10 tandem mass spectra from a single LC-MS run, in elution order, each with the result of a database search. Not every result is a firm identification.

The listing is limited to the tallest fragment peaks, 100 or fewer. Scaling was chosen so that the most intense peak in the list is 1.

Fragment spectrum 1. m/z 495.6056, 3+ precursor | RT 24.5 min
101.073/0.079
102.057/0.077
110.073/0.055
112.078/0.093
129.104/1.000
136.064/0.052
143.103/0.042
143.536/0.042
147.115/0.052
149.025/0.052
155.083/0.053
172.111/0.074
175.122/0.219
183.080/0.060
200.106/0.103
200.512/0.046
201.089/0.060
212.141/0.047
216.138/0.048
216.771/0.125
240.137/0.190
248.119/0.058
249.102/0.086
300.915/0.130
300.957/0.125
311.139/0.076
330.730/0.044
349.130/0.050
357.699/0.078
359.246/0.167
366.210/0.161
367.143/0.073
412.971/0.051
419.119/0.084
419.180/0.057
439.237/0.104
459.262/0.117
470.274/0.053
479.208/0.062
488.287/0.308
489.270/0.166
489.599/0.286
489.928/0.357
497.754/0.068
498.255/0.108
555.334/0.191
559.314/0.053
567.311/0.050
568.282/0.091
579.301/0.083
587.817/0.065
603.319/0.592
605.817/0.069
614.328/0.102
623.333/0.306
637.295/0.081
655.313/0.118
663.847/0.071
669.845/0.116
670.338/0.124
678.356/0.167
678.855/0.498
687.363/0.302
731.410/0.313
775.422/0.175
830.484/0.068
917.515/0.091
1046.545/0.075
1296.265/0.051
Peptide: KQ[-17.0265]AQESVKDEAIR (0.65) / KQAQ[-17.0265]ESVKDEAIR (0.05)
Fragment assignments (top candidate): {"y5+": 603.319, "y12++": 678.855, "precursor-NH3+++": 489.928, "y6+": 731.410, "y4+": 488.287, "y11++": 623.333, "precursor-H2O+++": 489.599, "y1+": 175.122, "b2+": 240.137, "y3+": 359.246, "y6++": 366.210, "y12-NH3++": 670.338, "b6+": 655.313, "y8++": 459.262, "y12-H2O++": 669.845, "b4+": 439.237, "int AQ": 200.106, "y11-H2O++": 614.328, "b5+": 568.282, "y8+": 917.515, "y10-NH3++": 579.301, "b6-H2O+": 637.295, "Imm-Q": 101.073, "y6-NH3++": 357.699, "Imm-E": 102.057, "int Q[-17.0265]AQ": 311.139, "int AQ-CO": 172.111, "y7+": 830.484, "y10++": 587.817, "int EA": 201.089, "int Q[-17.0265]A": 183.080, "int Q[-17.0265]A-CO": 155.083, "y4-H2O+": 470.274, "a2+": 212.141}

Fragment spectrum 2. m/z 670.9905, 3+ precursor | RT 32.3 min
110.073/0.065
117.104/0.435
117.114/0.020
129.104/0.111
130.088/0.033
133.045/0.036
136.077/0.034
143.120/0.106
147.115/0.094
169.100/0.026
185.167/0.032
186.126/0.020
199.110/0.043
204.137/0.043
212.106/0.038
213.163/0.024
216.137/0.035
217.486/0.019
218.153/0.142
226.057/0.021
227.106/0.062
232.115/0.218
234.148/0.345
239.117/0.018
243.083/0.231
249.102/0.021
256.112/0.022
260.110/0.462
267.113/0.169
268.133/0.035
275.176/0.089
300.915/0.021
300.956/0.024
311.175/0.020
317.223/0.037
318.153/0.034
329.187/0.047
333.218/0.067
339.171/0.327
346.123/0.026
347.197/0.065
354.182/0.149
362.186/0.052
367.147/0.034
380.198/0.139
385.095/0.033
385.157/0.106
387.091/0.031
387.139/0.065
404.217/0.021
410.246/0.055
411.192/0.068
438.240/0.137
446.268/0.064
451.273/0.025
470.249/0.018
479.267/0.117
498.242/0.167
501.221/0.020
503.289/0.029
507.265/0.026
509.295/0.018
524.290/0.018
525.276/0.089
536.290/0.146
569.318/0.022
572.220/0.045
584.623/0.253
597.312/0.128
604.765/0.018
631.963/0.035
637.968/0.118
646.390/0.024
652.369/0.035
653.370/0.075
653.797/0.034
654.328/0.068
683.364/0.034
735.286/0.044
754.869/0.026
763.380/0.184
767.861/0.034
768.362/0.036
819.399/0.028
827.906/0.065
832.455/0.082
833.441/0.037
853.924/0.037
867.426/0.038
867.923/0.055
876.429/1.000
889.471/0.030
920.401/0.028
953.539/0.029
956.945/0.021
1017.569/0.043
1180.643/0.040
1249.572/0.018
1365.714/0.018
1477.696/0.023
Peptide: VC[+57.0215]PEC[+57.0215]GQYKGE[+57.0215]TVVEAK (0.50) / VC[+57.0215]PEC[+57.0215]GQYK[+57.0215]GETVVEAK (0.25)
Fragment assignments (top candidate): {"y15++": 876.429, "b2+": 260.110, "y15+++": 584.623, "a2+": 232.115, "y13++": 763.380, "y2+": 218.153, "y16+++": 637.968, "y1-H2O+": 129.104, "y1+": 147.115, "y7+": 832.455, "y3+": 347.197, "int C[+57.0215]PE": 387.139, "y14++": 827.906, "y4+": 446.268, "y15-NH3++": 867.923, "y3-H2O+": 329.187, "int PEC[+57.0215]GQ": 572.220, "int PEC[+57.0215]GQY": 735.286, "y9+": 1017.569, "y10+": 1180.643, "y15-H2O++": 867.426, "Imm-C(cam)": 133.045, "Imm-Y": 136.077, "y12++": 683.364, "y1-NH3+": 130.088, "y8+": 889.471, "y13-NH3++": 754.869, "int C[+57.0215]GQ": 346.123, "y6+": 646.390, "y9++": 509.295, "y12+": 1365.714}

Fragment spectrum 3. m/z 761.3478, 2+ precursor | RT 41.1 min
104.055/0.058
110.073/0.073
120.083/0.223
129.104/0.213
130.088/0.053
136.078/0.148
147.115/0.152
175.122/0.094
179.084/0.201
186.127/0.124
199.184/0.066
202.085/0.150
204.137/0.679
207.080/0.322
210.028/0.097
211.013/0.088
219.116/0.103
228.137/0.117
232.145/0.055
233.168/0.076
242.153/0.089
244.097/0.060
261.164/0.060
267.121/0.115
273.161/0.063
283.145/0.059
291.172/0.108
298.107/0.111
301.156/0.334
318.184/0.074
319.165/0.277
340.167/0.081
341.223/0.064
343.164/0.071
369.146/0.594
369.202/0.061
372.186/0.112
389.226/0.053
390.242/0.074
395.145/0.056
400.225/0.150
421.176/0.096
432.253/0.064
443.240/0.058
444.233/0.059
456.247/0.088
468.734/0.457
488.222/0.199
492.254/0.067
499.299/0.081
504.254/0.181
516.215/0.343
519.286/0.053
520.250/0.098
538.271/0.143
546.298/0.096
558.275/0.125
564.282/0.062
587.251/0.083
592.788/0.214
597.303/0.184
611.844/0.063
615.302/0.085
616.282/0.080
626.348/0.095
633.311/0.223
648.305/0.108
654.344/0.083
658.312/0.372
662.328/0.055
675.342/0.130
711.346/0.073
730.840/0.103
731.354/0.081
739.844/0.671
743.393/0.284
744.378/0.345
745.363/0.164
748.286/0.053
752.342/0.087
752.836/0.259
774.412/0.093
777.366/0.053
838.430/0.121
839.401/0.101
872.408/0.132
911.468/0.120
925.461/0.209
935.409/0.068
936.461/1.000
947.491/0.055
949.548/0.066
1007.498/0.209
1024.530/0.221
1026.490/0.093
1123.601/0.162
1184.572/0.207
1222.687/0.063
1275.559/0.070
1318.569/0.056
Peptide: [+43.0058]-YMGTDHVENIDGK (0.90)
Elemental formula: C63H96N18O24S
Precursor mass error: +16.1 ppm
Backbone bonds with an ion: 11 of 12
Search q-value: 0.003
Organism: Brochothrix thermosphacta
Fragment assignments: {"y2+": 204.137, "y12++": 658.312, "y3-H2O+": 301.156, "b1+": 207.080, "y3+": 319.165, "precursor-NH3++": 752.836, "y11++": 592.788, "y1-H2O+": 129.104, "y11+": 1184.572, "a1+": 179.084, "y1+": 147.115, "Imm-Y": 136.078, "y6+": 675.342, "y2-H2O+": 186.127, "y8+": 911.468, "y5+": 546.298, "y7+": 774.412, "precursor-H2O++": 752.342, "Imm-H": 110.073, "int VEN": 343.164, "y4+": 432.253, "y10++": 564.282, "Imm-M": 104.055, "b3+": 395.145, "b11+": 1318.569, "y1-NH3+": 130.088, "b6+": 748.286}

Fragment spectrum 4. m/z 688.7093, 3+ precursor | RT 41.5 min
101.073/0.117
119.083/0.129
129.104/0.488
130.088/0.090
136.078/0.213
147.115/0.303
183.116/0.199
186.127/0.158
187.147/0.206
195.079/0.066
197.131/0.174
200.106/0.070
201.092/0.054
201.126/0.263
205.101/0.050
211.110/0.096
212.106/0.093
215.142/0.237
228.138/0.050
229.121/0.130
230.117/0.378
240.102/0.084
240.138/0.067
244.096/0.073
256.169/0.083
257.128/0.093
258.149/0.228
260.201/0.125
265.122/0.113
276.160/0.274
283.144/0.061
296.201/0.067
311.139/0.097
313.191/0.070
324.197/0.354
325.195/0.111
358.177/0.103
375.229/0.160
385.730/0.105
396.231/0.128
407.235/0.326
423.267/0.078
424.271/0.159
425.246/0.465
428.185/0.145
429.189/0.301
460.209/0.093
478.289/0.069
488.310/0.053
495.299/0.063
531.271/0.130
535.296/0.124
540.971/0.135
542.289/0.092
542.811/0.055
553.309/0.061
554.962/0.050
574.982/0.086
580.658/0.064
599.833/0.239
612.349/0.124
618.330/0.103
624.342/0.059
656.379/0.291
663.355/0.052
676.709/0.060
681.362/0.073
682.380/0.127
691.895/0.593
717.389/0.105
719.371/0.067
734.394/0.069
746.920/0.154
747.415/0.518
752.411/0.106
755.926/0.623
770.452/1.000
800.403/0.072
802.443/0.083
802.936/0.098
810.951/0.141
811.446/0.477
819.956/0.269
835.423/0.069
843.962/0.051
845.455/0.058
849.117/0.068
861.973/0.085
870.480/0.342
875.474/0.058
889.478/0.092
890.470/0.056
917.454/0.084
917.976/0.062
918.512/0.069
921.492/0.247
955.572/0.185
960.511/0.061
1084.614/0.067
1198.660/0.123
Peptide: no peptide assigned

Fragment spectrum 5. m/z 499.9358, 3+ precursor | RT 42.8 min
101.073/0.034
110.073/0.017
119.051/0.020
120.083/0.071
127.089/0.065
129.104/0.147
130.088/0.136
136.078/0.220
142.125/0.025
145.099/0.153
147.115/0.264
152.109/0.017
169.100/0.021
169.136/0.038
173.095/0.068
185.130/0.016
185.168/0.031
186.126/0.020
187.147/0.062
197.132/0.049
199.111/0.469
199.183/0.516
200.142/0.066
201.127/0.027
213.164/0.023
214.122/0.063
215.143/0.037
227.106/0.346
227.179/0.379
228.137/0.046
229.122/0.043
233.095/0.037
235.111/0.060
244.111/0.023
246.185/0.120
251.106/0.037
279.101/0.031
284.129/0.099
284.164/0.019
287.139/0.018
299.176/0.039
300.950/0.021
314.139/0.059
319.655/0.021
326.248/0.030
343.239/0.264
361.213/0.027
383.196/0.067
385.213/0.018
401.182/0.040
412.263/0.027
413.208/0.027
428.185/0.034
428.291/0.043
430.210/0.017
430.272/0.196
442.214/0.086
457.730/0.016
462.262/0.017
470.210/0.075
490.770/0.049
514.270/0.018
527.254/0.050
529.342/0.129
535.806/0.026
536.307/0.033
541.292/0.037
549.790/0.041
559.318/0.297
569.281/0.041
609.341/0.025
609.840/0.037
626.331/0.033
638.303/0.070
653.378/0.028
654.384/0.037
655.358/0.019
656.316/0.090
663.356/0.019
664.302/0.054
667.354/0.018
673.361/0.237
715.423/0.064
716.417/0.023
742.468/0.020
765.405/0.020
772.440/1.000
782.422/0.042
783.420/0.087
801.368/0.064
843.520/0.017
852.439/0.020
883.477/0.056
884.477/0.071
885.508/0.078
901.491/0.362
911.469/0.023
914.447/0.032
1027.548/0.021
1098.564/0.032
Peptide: TANIALIHYAD[-18.0106]GEK (0.50) / TANIALIHYADGE[-18.0106]K (0.20)
Fragment assignments (top candidate): {"y1+": 147.115, "Imm-Y": 136.078, "a2+": 145.099, "y1-H2O+": 129.104, "y1-NH3+": 130.088, "b2+": 173.095, "b4-NH3+": 383.196, "y7+": 801.368, "y6+": 664.302, "b9-NH3++": 490.770, "y10++": 549.790, "y7++": 401.182, "y8+": 914.447, "y10+": 1098.564, "y9+": 1027.548, "y12++": 663.356, "b3+": 287.139, "y9++": 514.270, "Imm-H": 110.073, "y8++": 457.730}

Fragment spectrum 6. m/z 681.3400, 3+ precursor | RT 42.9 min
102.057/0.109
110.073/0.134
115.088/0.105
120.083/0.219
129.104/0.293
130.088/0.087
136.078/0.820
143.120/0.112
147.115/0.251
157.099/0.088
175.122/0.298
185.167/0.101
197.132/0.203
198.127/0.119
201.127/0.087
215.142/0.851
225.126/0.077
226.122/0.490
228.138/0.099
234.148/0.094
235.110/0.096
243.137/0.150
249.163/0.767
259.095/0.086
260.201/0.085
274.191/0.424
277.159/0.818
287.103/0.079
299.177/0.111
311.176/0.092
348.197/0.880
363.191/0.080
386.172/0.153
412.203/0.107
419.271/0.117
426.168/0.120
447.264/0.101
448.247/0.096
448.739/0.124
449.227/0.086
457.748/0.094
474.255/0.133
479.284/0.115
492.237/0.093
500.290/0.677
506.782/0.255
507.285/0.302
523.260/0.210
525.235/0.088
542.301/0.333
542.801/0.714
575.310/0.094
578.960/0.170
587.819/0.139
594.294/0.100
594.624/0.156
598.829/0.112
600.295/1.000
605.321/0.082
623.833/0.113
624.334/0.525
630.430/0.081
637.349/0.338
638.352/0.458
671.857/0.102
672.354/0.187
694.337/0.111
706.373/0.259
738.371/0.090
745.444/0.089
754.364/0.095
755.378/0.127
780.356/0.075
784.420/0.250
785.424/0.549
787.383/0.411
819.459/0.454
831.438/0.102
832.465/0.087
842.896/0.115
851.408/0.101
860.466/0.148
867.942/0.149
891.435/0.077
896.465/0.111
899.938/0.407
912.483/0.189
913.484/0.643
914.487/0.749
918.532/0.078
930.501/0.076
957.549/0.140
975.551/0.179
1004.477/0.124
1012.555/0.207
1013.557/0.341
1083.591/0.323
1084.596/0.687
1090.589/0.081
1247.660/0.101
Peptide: ELPQWVQDHKDELM[+15.9949]EK selected as M+1 (0.90)
Elemental formula: C89H137N23O30S
Backbone bonds with an ion: 7 of 15
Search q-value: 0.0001
Organism: Brochothrix thermosphacta
Fragment assignments: {"y14+++": 600.295, "a2+": 215.142, "y12++": 787.383, "y14++": 899.938, "y1-H2O+": 129.104, "y1+": 147.115, "y8++": 523.260, "b2+": 243.137, "y14-CH4SO++": 867.942, "Imm-H": 110.073, "y12-CH4SO++": 755.378, "y13-NH3++": 842.896, "y11++": 694.337, "a1+": 102.057, "y13++": 851.408, "y1-NH3+": 130.088, "y7-NH3+": 891.435, "b2-H2O+": 225.126, "y6+": 780.356}

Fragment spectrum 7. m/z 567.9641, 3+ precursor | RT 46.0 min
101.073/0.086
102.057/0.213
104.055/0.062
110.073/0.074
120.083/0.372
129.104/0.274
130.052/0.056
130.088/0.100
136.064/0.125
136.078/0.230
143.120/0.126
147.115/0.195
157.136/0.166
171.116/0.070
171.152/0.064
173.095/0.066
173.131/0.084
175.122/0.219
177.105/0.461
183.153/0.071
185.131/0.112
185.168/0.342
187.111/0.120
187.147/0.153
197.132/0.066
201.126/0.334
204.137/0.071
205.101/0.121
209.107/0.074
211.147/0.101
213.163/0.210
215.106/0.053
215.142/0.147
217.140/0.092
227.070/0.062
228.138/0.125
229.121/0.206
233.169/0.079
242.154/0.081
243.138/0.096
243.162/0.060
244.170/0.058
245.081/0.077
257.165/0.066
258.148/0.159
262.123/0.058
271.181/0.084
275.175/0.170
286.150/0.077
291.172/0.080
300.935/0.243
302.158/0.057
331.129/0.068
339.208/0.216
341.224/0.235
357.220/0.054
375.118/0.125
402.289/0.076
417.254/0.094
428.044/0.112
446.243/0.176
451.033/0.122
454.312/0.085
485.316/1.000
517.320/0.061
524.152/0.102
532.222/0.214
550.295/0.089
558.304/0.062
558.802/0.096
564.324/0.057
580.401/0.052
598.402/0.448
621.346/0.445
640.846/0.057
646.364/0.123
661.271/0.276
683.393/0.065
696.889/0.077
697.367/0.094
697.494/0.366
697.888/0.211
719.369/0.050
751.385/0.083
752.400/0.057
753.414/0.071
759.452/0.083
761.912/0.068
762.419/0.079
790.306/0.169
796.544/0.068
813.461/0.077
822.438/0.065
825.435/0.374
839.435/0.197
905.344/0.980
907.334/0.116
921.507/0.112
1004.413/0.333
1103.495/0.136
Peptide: REMDEEDVVLPLQK selected as M+1 (0.99)
Elemental formula: C72H121N19O26S
Backbone bonds with an ion: 10 of 13
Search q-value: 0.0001
Fragment assignments: {"y4+": 485.316, "b7+": 905.344, "y5+": 598.402, "b8+": 1004.413, "b5+": 661.271, "y1-H2O+": 129.104, "int PLQ": 339.208, "b4+": 532.222, "Imm-E": 102.057, "y1+": 147.115, "y2+": 275.175, "b6+": 790.306, "y2-NH3+": 258.148, "b9+": 1103.495, "y1-NH3+": 130.088, "Imm-Q": 101.073, "b2+": 286.150, "y7+": 796.544, "y2-H2O+": 257.165, "Imm-M": 104.055, "y4++": 243.162}

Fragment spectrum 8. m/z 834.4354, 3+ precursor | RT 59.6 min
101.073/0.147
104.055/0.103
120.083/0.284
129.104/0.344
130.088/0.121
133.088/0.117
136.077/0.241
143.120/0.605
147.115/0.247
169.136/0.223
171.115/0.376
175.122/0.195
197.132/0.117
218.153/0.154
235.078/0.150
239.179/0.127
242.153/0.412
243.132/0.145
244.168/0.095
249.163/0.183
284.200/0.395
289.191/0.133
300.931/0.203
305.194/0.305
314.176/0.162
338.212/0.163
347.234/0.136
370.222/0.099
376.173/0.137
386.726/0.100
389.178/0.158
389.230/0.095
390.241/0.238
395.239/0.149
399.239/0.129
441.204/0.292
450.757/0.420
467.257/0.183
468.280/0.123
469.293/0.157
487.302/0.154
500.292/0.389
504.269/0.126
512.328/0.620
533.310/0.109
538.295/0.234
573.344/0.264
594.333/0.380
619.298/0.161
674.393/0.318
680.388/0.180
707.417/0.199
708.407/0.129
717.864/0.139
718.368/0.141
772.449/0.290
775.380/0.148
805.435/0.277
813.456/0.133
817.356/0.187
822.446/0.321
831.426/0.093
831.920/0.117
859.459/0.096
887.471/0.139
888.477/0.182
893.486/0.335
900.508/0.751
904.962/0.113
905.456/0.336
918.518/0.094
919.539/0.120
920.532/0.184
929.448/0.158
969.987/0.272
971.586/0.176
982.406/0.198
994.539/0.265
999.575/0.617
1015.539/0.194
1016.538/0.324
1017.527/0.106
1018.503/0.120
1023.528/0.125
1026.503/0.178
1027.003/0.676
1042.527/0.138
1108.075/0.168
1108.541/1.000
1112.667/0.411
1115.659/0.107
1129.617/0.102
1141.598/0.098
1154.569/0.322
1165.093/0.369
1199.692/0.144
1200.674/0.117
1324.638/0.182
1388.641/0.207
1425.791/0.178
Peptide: RLELPYQVLSM[+15.9949]C[+57.0215]TADLGFTAAK selected as M+1 (0.99)
Elemental formula: C110H178N28O34S2
Backbone bonds with an ion: 18 of 21
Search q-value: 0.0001
Organism: Brochothrix thermosphacta
Fragment assignments: {"b7+": 900.508, "b4+": 512.328, "b8+": 999.575, "b7++": 450.757, "b9+": 1112.667, "b8++": 500.292, "y6+": 594.333, "y1-H2O+": 129.104, "y9+": 893.486, "y11+": 1154.569, "y8+": 822.446, "b5++": 305.194, "b6+": 772.449, "Imm-F": 120.083, "y10+": 994.539, "y1+": 147.115, "Imm-Y": 136.077, "y4+": 390.241, "y13+": 1388.641, "y7+": 707.417, "y13-CH4SO+": 1324.638, "a8+": 971.586, "y2+": 218.153, "Imm-Q": 101.073, "b10+": 1199.692, "y19-H2O++": 1042.527, "y3+": 289.191, "b3+": 399.239, "y1-NH3+": 130.088, "b14-NH3++ isotope": 831.920, "Imm-M": 104.055, "b6++": 386.726, "b14-NH3++": 831.426}

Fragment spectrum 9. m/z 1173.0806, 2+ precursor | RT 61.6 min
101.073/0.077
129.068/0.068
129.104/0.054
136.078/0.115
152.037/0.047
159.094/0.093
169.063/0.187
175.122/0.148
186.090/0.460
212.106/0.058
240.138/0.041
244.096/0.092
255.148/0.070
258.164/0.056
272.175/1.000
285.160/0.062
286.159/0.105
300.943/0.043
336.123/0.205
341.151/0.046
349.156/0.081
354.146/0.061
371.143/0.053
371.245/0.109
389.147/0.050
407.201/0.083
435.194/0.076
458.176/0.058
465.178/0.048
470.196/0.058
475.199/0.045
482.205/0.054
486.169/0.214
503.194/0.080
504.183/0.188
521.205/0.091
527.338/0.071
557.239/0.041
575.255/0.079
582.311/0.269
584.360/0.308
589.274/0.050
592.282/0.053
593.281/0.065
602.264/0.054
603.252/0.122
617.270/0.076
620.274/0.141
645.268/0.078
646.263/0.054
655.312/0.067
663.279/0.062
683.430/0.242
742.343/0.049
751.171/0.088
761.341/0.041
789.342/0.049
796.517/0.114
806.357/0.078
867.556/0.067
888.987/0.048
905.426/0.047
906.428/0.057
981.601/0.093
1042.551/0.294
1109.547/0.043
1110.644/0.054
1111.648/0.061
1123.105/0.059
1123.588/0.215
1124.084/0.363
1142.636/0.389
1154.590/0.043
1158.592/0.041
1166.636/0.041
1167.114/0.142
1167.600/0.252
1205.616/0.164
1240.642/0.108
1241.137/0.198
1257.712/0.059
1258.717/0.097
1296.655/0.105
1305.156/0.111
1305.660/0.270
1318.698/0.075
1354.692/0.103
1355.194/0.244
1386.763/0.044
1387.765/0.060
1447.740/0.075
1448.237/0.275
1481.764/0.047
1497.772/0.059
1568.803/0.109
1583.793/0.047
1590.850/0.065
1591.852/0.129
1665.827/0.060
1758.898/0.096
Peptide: ENQQYISYLYPYSIPFYR selected as M+1 (0.90)
Elemental formula: C113H154N24O31
Backbone bonds with an ion: 9 of 17
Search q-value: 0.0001
Fragment assignments: {"y8+": 1042.551, "y4+": 582.311, "y9+": 1205.616, "y1+": 175.122, "Imm-Y": 136.078, "y12+": 1568.803, "b2+": 244.096, "b5-H2O+": 645.268, "Imm-Q": 101.073, "y10+": 1318.698, "b5+": 663.279, "b3-H2O+": 354.146, "b5-NH3+": 646.263, "b4-H2O+": 482.205, "y11+": 1481.764}

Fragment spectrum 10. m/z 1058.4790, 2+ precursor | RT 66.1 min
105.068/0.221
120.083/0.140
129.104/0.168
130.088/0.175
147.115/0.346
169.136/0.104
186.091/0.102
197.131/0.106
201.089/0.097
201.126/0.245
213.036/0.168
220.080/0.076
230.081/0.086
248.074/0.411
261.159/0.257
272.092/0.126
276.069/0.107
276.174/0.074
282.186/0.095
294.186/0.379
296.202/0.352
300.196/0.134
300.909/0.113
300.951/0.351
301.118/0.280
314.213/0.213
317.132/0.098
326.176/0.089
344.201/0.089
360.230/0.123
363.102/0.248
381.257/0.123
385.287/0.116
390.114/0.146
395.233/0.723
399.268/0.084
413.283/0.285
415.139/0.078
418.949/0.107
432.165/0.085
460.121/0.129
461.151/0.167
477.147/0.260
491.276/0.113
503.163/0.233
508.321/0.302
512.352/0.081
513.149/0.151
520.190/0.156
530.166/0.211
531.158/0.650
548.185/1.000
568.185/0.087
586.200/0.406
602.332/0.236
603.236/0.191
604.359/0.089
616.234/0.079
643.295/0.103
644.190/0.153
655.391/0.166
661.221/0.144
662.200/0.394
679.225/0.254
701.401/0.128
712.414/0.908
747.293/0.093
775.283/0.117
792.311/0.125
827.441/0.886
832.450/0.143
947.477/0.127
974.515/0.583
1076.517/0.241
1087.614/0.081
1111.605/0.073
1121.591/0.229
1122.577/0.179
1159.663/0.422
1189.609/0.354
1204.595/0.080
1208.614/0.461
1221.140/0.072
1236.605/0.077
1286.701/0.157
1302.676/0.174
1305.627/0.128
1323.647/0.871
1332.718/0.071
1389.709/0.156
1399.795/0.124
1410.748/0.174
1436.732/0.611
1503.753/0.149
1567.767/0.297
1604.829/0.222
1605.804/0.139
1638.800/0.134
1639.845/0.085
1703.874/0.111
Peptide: SC[+57.0215]DNAMIDSFFN[+0.9840]GFITFK selected as M+1 (0.90)
Elemental formula: C95H135N21O30S2
Backbone bonds with an ion: 16 of 17
Organism: Brochothrix thermosphacta
Fragment assignments: {"b5+": 548.185, "y6+": 712.414, "y7+": 827.441, "y11+": 1323.647, "y3+": 395.233, "b5-NH3+": 531.158, "y12+": 1436.732, "y8+": 974.515, "y10+": 1208.614, "b2+": 248.074, "b6-NH3+": 662.200, "y2+": 294.186, "y1+": 147.115, "y4+": 508.321, "y13+": 1567.767, "int DNA": 301.118, "b4+": 477.147, "b6+": 679.225, "b3+": 363.102, "y9+": 1121.591, "y1-NH3+": 130.088, "y1-H2O+": 129.104, "int C[+57.0215]DNA": 461.151, "y5+": 655.391, "a5+": 520.190, "int C[+57.0215]DN": 390.114, "b6-H2O+": 661.221, "Imm-F": 120.083, "y14+": 1638.800, "b4-NH3+": 460.121, "y11-H2O+": 1305.627, "b7+": 792.311, "b7-NH3+": 775.283, "int C[+57.0215]D": 276.069, "int NA": 186.091, "int NAM": 317.132, "int DN": 230.081, "int DNAM": 432.165, "a2+": 220.080, "y2-H2O+": 276.174}

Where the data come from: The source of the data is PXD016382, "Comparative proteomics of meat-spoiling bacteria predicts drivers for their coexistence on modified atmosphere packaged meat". Experimental condition: material: bacterial cells; medium: meat simulation medium; time: exponential growth phase. The protease here was trypsin. Note that the data were acquired on Q Exactive HF-X with HCD fragmentation.